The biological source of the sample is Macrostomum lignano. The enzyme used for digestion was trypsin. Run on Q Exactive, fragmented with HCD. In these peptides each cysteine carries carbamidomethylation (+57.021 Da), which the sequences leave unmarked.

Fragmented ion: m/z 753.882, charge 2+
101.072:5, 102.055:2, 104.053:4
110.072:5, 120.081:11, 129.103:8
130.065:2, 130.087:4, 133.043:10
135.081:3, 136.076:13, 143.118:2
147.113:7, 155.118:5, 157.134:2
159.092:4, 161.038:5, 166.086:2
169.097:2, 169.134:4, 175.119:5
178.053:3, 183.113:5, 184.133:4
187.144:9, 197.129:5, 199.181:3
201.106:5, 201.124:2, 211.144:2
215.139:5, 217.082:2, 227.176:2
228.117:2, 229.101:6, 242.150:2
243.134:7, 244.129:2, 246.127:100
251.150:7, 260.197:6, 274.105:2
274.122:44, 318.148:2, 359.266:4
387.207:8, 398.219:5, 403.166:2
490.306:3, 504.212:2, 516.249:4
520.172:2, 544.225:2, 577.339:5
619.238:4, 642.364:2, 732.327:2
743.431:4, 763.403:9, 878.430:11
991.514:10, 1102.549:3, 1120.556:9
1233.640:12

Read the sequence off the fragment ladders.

The neutral mass calculated from the precursor m/z 753.882 and charge 2+ is 1505.749 Da.

Take water plus a proton (19.018) as the start and read the y series from the C-terminus:
y1 147.113: +128.095 = K
y2 260.197: +113.084 = L/I
y3 359.266: +99.069 = V
y4 490.306: +131.040 = M
y5 577.339: +87.033 = S
y? 763.403: +186.064 = a gap that could be W, or A + D, or E + G
y? 878.430: +115.027 = D
y? 991.514: +113.084 = L/I
y? 1120.556: +129.042 = E
y? 1233.640: +113.084 = L/I
From the last y ion to the intact peptide (MH+): 273.12 = a gap that could be C(+57.02) + L/I, or S + W

Start at 1.007 (a proton) and follow the b series from the N-terminus:
b2 274.122: +273.115 = a gap that could be C(+57.02) + L/I, or S + W
b3 387.207: +113.085 = L/I
b4 516.249: +129.042 = E

So far the sequence reads [gap 273.115]LELD[gap 186.064]SMVLK, with masses in place of the unread parts. L is written for L/I.

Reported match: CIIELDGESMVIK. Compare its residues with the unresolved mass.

C(+57.02)I weighs 273.115, for the gap of 273.115.
GE weighs 186.064, for the gap of 186.064.
Whole peptide: calculated 1505.747 Da, measured 1505.749.

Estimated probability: 99%
Marked peaks:
ion	m/z
imm(E)	102.055
imm(M)	104.053
y1-H2O	129.103
y1-NH3	130.087
a1	133.043
y1	147.113
II-CO internal	199.181
IE-CO internal	215.139
ES internal	217.082
II internal	227.176
IE internal	243.134
a2	246.127
y2	260.197
GES internal	274.105
b2	274.122
SMV internal	318.148
y3	359.266
b3	387.207
y4	490.306
b4	516.249
y5	577.339
y7	763.403
y8	878.430
y9	991.514
y10-H2O	1102.549
y10	1120.556
y11	1233.640